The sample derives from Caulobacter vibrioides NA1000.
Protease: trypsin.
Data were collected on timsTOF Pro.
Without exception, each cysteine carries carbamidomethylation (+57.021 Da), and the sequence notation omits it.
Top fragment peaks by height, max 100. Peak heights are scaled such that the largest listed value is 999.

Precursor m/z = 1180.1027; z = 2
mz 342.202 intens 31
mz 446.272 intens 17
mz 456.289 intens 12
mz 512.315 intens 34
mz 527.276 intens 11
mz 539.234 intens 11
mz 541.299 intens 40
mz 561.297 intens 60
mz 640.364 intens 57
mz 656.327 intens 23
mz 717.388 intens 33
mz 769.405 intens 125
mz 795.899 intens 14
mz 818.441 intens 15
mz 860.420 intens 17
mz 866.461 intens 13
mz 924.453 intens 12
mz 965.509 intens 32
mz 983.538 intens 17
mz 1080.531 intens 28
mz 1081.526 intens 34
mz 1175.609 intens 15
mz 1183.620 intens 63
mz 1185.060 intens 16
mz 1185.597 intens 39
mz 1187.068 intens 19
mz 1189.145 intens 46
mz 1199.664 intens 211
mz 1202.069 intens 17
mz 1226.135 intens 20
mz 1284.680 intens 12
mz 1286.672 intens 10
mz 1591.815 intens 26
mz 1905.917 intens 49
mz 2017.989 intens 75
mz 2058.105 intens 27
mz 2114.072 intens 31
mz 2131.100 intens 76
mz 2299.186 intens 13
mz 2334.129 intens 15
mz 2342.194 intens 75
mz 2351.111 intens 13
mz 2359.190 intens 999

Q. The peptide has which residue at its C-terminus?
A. Arginine (R)

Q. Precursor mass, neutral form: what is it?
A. Taking the proton mass 1.00728 off the m/z and then multiplying by 2 gives 2358.191 Da.

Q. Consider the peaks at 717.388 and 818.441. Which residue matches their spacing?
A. The distance between the peaks is 101.053, which fits the residue mass of threonine (T), 101.048.

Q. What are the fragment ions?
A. 446.272 = y4 | 561.297 = y5 +D | 717.388 = y7 +GV | 818.441 = y8 +T | 965.509 = y9 +F | 1080.531 = y10 +D | 795.899 = y14^2 | 860.420 = y15^2 +E | 924.453 = y16^2 +Q | 2017.989 = y18 +LG | 2131.100 = y19 +I | 342.202 = b3 +VEI | 512.315 = b5 +LG | 640.364 = b6 +Q | 769.405 = b7 +E | 866.461 = b8 +P | 2114.072 = b19 | 2359.190 = precursor | 1081.526 = y10 M+1

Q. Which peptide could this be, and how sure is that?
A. VEILGQEPWQVDFTGVDTVAR (prob. 99%)

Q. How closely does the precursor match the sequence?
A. The m/z should be 1180.1001 in theory, so the error is +2.2 ppm.

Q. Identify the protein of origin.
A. phospholipase C (CCNA_03126, A0A0H3CCF7), residues 617 to 637.

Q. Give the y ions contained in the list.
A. y4, y5, y7, y8, y9, y10, y14, y15, y16, y18 and y19.

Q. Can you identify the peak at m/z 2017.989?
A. The peak at m/z 2017.989 is assigned to y18, which represents the last 18 residues (LGQEPWQVDFTGVDTVAR), charge 1+.